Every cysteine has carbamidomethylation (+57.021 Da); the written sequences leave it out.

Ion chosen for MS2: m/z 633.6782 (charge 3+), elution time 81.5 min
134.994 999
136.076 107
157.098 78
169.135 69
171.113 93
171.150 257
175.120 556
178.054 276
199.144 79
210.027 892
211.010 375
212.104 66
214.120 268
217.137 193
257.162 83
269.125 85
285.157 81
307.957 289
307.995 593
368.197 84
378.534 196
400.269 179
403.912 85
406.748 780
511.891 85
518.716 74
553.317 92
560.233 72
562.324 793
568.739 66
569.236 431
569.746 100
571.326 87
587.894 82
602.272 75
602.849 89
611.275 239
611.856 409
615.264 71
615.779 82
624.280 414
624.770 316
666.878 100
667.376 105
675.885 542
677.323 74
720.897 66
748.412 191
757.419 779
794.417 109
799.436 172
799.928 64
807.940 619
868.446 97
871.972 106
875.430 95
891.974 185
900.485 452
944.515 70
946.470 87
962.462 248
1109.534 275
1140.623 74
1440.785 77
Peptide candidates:
#1 VGGATYQVPVDVRPERR - confident
Error: +0.3 ppm | Share of listed intensity explained: 45% | Bond coverage: 10 of 16 | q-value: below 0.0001 | Precursor neutral mass: 1898.013 Da
Assigned peaks:
136.08  imm(Y)
157.10  b_2+
175.12  y_1+
214.12  b_3+
257.16  a_4+
285.16  b_4+
368.20  b_5-H2O+
406.75  y_6++
553.32  y_9-H2O++
562.32  y_9++
602.85  y_10-H2O++
611.86  y_10++
666.88  y_11-H2O++
667.38  y_11-NH3++
675.89  y_11++
677.32  b_7+
748.41  y_12-H2O++
757.42  y_12++
799.44  y_13-NH3++
807.94  y_13++
871.97  y_15++
891.97  y_16-NH3++
900.49  y_16++

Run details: Digestion protease: trypsin. Analysis was carried out on Q Exactive.